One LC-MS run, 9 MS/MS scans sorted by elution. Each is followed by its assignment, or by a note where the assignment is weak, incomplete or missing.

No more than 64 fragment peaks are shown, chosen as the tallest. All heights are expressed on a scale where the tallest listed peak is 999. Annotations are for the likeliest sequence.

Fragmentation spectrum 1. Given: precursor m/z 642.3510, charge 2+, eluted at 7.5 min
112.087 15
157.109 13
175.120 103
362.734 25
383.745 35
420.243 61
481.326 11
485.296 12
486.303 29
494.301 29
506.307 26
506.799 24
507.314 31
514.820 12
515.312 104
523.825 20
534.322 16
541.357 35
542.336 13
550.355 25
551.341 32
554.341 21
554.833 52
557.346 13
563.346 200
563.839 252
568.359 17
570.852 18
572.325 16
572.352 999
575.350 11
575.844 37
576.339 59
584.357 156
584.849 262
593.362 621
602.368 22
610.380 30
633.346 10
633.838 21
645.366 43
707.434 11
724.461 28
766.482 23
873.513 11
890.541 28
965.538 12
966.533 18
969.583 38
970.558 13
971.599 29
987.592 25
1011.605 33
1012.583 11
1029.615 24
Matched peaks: y1 +R = 175.120; y4 +PLR = 541.357; b1 +(+304.21)-D = 420.243; b2 +R = 576.339; y1-H2O = 157.109; y5-H3PO4 = 610.380; y6-H3PO4 = 766.482; y6-H3PO4++ = 383.745; b3-H3PO4 = 645.366; b6-H3PO4 = 1011.605; b6-H3PO4++ = 506.307; precursor-H3PO4++ = 593.362; precursor-H2O++ = 633.346; precursor-NH3++ = 633.838; imm R-NH3 = 112.087
Hits:
#1 (+304.21)-DRS(+79.97)PLRR, probability 95%
Formula: C44[13C]7H92N17[15N]2O17P; Monoisotopic mass: 1282.6832 Da; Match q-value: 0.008

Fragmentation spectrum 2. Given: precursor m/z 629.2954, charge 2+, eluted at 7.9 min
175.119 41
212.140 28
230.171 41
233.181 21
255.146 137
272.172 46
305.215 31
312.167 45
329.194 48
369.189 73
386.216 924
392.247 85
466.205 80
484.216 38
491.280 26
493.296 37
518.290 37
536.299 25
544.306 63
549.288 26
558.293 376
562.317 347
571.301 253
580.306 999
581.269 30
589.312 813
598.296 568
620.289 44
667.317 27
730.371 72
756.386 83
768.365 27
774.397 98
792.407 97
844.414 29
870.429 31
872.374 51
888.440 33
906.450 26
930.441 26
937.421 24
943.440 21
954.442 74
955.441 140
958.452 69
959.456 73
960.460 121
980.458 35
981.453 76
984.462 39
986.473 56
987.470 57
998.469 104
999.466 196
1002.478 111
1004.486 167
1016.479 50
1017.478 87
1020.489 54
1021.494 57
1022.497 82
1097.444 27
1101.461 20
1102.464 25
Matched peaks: y1 +R = 175.119; y2 +P = 272.172; y3 +G = 329.194; y4 +G = 386.216; y6 +PD = 598.296; b1 +(+304.21)-S = 392.247; b2 +T = 493.296; b5 +S(+79.97)PD = 872.374; y2-NH3 = 255.146; y3-NH3 = 312.167; y4-NH3 = 369.189; y5-NH3 = 484.216; y6-NH3 = 581.269; y7-H3PO4 = 667.317; y8-H3PO4 = 768.365; b3-H3PO4 = 562.317; b5-H3PO4 = 774.397; b7-H3PO4 = 888.440; precursor-H3PO4++ = 580.306; precursor-H2O++ = 620.289; tag ion = 305.215
Hits:
#1 (+304.21)-STS(+79.97)PDGGPR, probability 99%
Formula: C42[13C]7H82N13[15N]2O21P; Monoisotopic mass: 1256.5723 Da

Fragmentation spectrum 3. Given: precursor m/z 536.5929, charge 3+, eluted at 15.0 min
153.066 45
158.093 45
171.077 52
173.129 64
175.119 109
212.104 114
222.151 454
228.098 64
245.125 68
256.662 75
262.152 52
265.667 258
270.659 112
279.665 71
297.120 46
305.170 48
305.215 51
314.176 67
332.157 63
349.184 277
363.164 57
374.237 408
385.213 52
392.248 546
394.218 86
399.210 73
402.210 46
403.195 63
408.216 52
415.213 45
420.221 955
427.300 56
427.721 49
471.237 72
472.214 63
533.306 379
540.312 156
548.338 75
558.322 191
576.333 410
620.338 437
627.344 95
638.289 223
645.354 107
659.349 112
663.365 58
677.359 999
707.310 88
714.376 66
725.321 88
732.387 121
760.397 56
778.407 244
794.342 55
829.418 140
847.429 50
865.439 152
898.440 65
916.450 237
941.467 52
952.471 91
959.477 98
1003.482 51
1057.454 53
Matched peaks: y1 +R = 175.119; y2 +S = 262.152; y3 +S = 349.184; y4 +A = 420.221; y5 +I = 533.306; y6 +S = 620.338; y7 +G = 677.359; y8 +T = 778.407; y9 +S = 865.439; y10 +S = 952.471; b1 +(+304.21)-S(+79.97) = 472.214; y1-NH3 = 158.093; y2-NH3 = 245.125; y3-NH3 = 332.157; y4-H2O = 402.210; y4-NH3 = 403.195; y7-H2O = 659.349; y8-H2O = 760.397; y9-H2O = 847.429; b3-H3PO4 = 558.322; b3-H2O = 638.289; b4-H3PO4 = 645.354; b4-H2O = 725.321; b5-H3PO4 = 732.387; b8-H2O = 1057.454; tag ion = 305.215
Hits:
#1 (+304.21)-S(+79.97)PSSSTGSIASSR, probability 98%
Formula: C55[13C]7H108N17[15N]2O28P; Monoisotopic mass: 1606.7524 Da

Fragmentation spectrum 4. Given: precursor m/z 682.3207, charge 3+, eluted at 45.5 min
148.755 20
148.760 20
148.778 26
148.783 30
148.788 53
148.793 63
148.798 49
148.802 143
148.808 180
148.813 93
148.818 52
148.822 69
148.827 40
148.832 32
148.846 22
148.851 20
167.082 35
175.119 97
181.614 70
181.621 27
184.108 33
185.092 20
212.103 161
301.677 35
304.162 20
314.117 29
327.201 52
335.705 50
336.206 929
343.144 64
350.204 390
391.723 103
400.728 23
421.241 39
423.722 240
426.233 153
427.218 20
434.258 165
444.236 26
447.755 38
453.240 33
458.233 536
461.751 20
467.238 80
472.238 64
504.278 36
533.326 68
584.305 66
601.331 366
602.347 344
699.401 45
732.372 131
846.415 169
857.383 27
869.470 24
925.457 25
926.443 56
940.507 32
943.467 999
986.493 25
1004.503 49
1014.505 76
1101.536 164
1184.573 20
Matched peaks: y1 +R = 175.119; y2 +E = 304.162; y4 +SI = 504.278; y5 +P = 601.331; y6 +M = 732.372; y7 +N = 846.415; y8 +P = 943.467; y8++ = 472.238; y9 +A = 1014.505; y10 +S = 1101.536; b1 +(+304.21)-E = 434.258; b2 +V = 533.326; y5-NH3 = 584.305; y8-H2O = 925.457; y8-NH3 = 926.443; y11-CH4SO = 1184.573; b3-H3PO4 = 602.347; b4-H3PO4 = 699.401; b7-H3PO4 = 1004.503; internal PS-H2O = 167.082; internal PN-CO = 184.108; internal PS = 185.092; internal PN = 212.103; internal PNM = 343.144; internal PSIE = 427.218
Hits:
#1 (+304.21)-EVS(+79.97)PM(+15.99)SAPNMPSIER, probability 99%
Formula: C76[13C]7H139N20[15N]2O31PS2; Monoisotopic mass: 2043.9331 Da; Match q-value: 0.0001

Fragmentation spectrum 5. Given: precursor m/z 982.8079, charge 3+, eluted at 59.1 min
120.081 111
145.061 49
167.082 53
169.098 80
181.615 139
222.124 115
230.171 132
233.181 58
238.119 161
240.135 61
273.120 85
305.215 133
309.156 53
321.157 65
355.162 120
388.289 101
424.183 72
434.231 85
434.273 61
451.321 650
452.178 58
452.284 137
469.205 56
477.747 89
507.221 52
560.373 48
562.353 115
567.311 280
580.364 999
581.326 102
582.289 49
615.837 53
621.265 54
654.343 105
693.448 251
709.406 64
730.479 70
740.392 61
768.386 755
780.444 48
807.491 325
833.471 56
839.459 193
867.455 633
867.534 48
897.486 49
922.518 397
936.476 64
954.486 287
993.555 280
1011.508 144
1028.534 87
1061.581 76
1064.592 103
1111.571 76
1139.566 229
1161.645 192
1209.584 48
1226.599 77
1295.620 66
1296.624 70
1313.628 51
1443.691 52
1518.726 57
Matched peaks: y1 +K(+304.21) = 451.321; y2 +E = 580.364; y3 +I = 693.448; y4 +N = 807.491; y5 +D = 922.518; y6 +A = 993.555; y7 +A = 1064.592; y8 +P = 1161.645; y8++ = 581.326; b1 +(+304.21)-F = 452.284; b2 +D = 567.311; b3 +S = 654.343; b4 +N = 768.386; b5 +V = 867.455; b6 +S = 954.486; b7 +G = 1011.508; b8 +Q = 1139.566; b9 +S = 1226.599; b10 +S = 1313.628; y2-H2O = 562.353; y9-H3PO4++ = 615.837; b6-H2O = 936.476; b10-H2O = 1295.620; a4 = 740.392; a5 = 839.459; a8 = 1111.571; internal SG = 145.061; internal PA = 169.098; internal PAA = 240.135; internal SGQ = 273.120; internal PAAD = 355.162; internal PAADN = 469.205; internal PAADNI = 582.289; imm F = 120.081; tag ion = 305.215; b10-H2O isotope = 1296.624
Hits:
#1 (+304.21)-FDSNVSGQSSFGTS(+79.97)PAADNIEK(+304.21), probability 95%
Formula: C111[13C]14H195N28[15N]4O47P; Monoisotopic mass: 2945.3941 Da

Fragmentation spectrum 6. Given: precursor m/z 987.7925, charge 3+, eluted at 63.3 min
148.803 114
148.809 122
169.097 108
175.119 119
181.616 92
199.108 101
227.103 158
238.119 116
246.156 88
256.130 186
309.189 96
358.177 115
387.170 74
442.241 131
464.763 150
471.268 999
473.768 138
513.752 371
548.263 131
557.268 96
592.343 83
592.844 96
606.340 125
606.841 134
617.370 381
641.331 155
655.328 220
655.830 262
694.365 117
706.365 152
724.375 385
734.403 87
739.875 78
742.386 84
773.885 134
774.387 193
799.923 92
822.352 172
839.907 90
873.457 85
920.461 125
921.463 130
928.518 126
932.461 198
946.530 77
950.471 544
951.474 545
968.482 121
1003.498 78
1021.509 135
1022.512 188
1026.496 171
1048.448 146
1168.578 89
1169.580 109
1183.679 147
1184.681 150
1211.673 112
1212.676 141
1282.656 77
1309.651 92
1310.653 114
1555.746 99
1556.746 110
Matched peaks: y1 +R = 175.119; y2 +A = 246.156; y5 +PGA = 471.268; y8 +PSS(+79.97) = 822.352; y10 +PE = 1048.448; b3++ +(+304.21)-SRS(+79.97) = 358.177; b6 +PVD = 1026.496; b6++ = 513.752; b7++ +S = 557.268; b9 +PV = 1309.651; b9++ = 655.328; y8-H3PO4 = 724.375; y10-H3PO4 = 950.471; y11-H3PO4 = 1021.509; y12-H3PO4 = 1168.578; b3-H3PO4 = 617.370; b3-H3PO4++ = 309.189; b6-H3PO4 = 928.518; b6-H3PO4++ = 464.763; b7-H2O++ = 548.263; b9-H3PO4 = 1211.673; b9-H3PO4++ = 606.340; b12-H2O++ = 773.885; internal PA = 169.097; internal PE-CO = 199.108; internal PE = 227.103; internal PAS-H2O = 238.119; internal PAS = 256.130; internal PASM = 387.170; b9-H3PO4++ isotope = 606.841; b9++ isotope = 655.830; b12-H2O++ isotope = 774.387; y10-H3PO4 isotope = 951.474; y12-H3PO4 isotope = 1169.580; b9-H3PO4 isotope = 1212.676; b9 isotope = 1310.653
Hits:
#1 (+304.21)-SRS(+79.97)PVDSPVPASMFAPEPSS(+79.97)PGAAR, probability 70%
#2 (+304.21)-S(+79.97)RSPVDSPVPASMFAPEPSS(+79.97)PGAAR, probability 15%
#3 (+304.21)-SRS(+79.97)PVDSPVPASMFAPEPS(+79.97)SPGAAR, probability 5%
The fragments leave the site open.

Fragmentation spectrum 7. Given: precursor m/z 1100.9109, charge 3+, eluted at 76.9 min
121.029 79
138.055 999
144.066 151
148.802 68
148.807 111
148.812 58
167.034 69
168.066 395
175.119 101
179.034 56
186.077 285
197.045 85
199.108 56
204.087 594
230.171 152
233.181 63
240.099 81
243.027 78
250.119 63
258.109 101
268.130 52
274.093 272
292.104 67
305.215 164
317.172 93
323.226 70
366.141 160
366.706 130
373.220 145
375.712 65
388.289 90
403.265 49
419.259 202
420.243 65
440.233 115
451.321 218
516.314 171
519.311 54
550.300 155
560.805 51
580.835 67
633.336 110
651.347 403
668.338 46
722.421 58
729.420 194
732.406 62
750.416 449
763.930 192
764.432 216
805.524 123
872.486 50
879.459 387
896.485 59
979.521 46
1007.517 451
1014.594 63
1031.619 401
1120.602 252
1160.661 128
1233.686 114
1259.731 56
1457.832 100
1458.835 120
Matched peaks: y1 +R = 175.119; y3 +PT = 373.220; y4 +K(+304.21) = 805.524; y4++ = 403.265; y6 +PE = 1031.619; y6++ = 516.314; y7 +E = 1160.661; y7++ = 580.835; y8 +V = 1259.731; y10 +PT = 1457.832; y10++ = 729.420; b1 +(+304.21)-N = 419.259; b2 +M = 550.300; b3 +T = 651.347; b4 +V = 750.416; b5 +E = 879.459; b6 +Q = 1007.517; b7 +L = 1120.602; b8 +L = 1233.686; y6-NH3 = 1014.594; y11-H3PO4++ = 763.930; b3-H2O = 633.336; b4-H2O = 732.406; a4 = 722.421; a6 = 979.521; internal PT = 199.108; internal EQ-H2O = 240.099; internal EQ = 258.109; tag ion = 305.215; y11-H3PO4++ isotope = 764.432; y10 isotope = 1458.835
Hits:
#1 (+304.21)-NMTVEQLLTGSPTS(+79.97)PTVEPEK(+304.21)PTR, probability 90%
#2 (+304.21)-NMTVEQLLTGS(+79.97)PTSPTVEPEK(+304.21)PTR, probability 5%
The fragments leave the site open.
Formula: C127[13C]14H237N32[15N]4O49PS; Monoisotopic mass: 3299.6970 Da

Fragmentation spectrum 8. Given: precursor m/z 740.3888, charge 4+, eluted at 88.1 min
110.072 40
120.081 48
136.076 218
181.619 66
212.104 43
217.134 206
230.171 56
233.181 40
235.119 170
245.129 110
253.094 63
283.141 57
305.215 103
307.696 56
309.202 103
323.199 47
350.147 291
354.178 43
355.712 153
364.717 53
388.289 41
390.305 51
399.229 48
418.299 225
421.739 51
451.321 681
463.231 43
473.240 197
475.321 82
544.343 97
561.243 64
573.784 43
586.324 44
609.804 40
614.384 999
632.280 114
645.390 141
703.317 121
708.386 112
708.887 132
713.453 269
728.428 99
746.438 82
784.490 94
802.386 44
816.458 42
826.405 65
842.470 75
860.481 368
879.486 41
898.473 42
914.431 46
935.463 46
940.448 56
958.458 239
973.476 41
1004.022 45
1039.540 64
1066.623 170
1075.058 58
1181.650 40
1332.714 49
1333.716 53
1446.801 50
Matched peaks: y1 +K(+304.21) = 451.321; y2 +Y = 614.384; y2++ = 307.696; y3 +V = 713.453; y4 +A = 784.490; y7 +PNA = 1066.623; y8 +D = 1181.650; y10++ +PH = 708.386; y13+++ +LDI = 586.324; b1 +(+304.21)-I = 418.299; b2 +G = 475.321; b6 = 958.458; b3-H3PO4 = 544.343; b4-H3PO4 = 645.390; b5-H3PO4 = 746.438; b5-H2O = 826.405; b6-H3PO4 = 860.481; b6-H2O = 940.448; b10-H3PO4 = 1332.714; a1 = 390.305; internal NP = 212.104; internal PF-CO = 217.134; internal PH = 235.119; internal PF = 245.129; internal HD = 253.094; internal PNA = 283.141; internal PHD = 350.147; internal PNAA = 354.178; internal DIPH = 463.231; internal PFLD = 473.240; internal PHDPN = 561.243; internal PHDPNA = 632.280; imm H = 110.072; imm F = 120.081; imm Y = 136.076; tag ion = 305.215; y10++ isotope = 708.887; b10-H3PO4 isotope = 1333.716
Hits:
#1 (+304.21)-IGS(+79.97)TTNPFLDIPHDPNAAVYK(+304.21), probability 95%
Formula: C119[13C]14H207N28[15N]4O41P; Monoisotopic mass: 2957.5185 Da; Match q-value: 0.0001

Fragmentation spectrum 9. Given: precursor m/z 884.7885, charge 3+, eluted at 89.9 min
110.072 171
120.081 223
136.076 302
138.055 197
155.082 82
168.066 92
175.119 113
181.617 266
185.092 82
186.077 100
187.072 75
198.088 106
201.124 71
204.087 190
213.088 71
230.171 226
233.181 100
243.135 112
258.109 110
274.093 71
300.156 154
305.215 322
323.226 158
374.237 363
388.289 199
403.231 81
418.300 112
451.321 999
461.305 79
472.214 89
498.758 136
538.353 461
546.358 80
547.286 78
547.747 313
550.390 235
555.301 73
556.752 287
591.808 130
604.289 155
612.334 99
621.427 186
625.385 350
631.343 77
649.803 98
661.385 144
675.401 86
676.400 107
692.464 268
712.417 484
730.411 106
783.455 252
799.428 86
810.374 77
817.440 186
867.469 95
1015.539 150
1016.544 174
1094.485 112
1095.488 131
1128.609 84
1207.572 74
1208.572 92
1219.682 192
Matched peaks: y1 +K(+304.21) = 451.321; y2 +S = 538.353; y3 +S = 625.385; y4 +S = 712.417; y5 +A = 783.455; y7 +MT = 1015.539; b1 +(+304.21)-S(+79.97) = 472.214; b5 = 810.374; y6-NH3 = 867.469; b6-H3PO4 = 799.428; b8-H2O = 1094.485; b9-H2O = 1207.572; internal LEG = 300.156; tag ion = 305.215; y7 isotope = 1016.544; b8-H2O isotope = 1095.488; b9-H2O isotope = 1208.572
Hits:
#1 (+304.21)-S(+79.97)PPSGSQSLLEGIMTASSSK(+304.21), probability 95%
Formula: C97[13C]14H189N24[15N]4O41PS; Monoisotopic mass: 2651.3374 Da; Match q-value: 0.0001

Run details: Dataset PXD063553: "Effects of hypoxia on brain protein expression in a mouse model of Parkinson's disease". Organism(s): Mus musculus. The study tests whether chronic continuous hypoxia (11% oxygen) prevents neurodegeneration in a mouse Parkinson's disease model made by intrastriatal injection of alpha-synuclein preformed fibrils, with alpha-synuclein monomer as the control. Substantia nigra proteomes and phosphoproteomes from four groups (monomer or fibril injection, each under normoxia or hypoxia) were quantified by TMTpro multiplexing. Substantia nigra lysed in urea/SDS EPPS buffer, reduced, alkylated, SP3 cleanup, Lys-C/trypsin digestion, TMTpro labelling and pooling; Fe-NTA phosphopeptide enrichment, flow-through for total proteome with basic reversed-phase fractionation; Orbitrap Fusion Lumos/Eclipse LC-MS/MS. Experimental condition: strain: C57BL/6J; material: substantia nigra; extract: phosphopeptide enrichment (Fe-NTA); method: TMTpro multiplex, Orbitrap LC-MS/MS; mixed conditions: alpha-synuclein monomer or preformed fibril injection, normoxia (21% oxygen) or hypoxia (11% oxygen). The sample was digested using trypsin. Fragmented using HCD.